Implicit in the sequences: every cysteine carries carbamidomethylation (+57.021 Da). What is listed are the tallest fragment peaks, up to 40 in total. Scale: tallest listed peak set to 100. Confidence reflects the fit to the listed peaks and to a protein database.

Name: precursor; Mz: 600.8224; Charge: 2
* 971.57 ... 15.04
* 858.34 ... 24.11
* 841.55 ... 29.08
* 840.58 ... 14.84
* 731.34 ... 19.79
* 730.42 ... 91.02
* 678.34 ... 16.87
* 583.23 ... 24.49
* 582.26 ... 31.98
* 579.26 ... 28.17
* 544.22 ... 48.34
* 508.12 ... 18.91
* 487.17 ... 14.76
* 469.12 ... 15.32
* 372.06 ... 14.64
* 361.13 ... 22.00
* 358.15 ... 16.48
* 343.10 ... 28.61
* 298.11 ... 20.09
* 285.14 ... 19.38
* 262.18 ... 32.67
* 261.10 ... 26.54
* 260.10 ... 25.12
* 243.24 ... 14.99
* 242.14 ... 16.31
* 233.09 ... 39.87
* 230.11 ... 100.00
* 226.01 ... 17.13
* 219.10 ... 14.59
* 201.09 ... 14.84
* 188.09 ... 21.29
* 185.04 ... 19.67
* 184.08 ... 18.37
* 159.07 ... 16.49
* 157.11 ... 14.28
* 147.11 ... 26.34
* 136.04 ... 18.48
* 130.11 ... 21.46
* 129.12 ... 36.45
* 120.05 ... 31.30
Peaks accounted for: 230.11 b2, 730.42 y6, 544.22 y5, 129.12 y1-H2O, 343.10 b3, 147.11 y1, 260.10 y2, 858.34 y7, 731.34 y6 13C, 159.07 imm(W), 242.14 y2-H2O, 469.12 y4-H2O, 971.57 y8, 487.17 y4
Best candidate: NN(deam)LQWGNILK, tentative, 55%; else N(deam)NLQWGNILK, tentative, 40%

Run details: The analysed material came from Plasmodium berghei anka. The sample: strain: ANKA. Low-resolution MS/MS; allow 0.5 m/z on fragment masses.